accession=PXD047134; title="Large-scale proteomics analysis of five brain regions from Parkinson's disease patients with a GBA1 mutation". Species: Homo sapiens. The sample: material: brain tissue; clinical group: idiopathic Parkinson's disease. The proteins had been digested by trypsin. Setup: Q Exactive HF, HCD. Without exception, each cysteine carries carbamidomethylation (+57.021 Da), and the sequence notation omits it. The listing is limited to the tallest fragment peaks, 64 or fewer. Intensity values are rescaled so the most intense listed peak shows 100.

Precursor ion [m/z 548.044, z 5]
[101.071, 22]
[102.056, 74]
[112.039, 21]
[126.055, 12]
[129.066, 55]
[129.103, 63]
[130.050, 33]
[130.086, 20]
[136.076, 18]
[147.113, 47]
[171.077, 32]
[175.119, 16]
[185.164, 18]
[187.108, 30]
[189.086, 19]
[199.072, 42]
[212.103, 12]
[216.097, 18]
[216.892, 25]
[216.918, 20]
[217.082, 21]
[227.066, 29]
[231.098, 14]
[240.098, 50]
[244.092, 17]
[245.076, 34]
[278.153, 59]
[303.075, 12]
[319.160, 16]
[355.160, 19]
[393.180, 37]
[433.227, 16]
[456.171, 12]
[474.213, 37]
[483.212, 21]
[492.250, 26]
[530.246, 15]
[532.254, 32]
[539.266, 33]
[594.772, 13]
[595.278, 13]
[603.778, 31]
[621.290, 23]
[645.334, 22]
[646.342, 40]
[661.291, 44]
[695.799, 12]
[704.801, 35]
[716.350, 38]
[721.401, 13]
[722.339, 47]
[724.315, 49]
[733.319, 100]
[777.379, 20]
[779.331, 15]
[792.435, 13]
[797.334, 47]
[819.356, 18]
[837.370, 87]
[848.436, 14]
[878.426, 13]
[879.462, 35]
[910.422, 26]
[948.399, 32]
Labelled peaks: 147.113 = y1+ +K, 319.160 = y3+ +GD, 603.778 = y10++, 661.291 = y11++ +D, 704.801 = y12++ +S, 733.319 = y13++ +G, 217.082 = b2+ +ES, 129.103 = y1-H2O+, 130.086 = y1-NH3+, 530.246 = y9-H2O++, 594.772 = y10-H2O++, 695.799 = y12-H2O++, 724.315 = y13-H2O++, 199.072 = b2-H2O+, 797.334 = b7-H2O+, 910.422 = b8-H2O+, 102.056 = a1+, 189.086 = a2+, 595.278 = y10-H2O++ iso1
Putative peptide: ESEDKPEIEDVGSDEEEEKKDGDK [fairly confident, 90%]
Modified residues: none | Elemental formula: C110H174N28O53 | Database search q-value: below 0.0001 | Measured neutral mass: 2735.184 Da | Order not shown by the fragments: E1-S2, E3-V11, E15-D21, G22-D23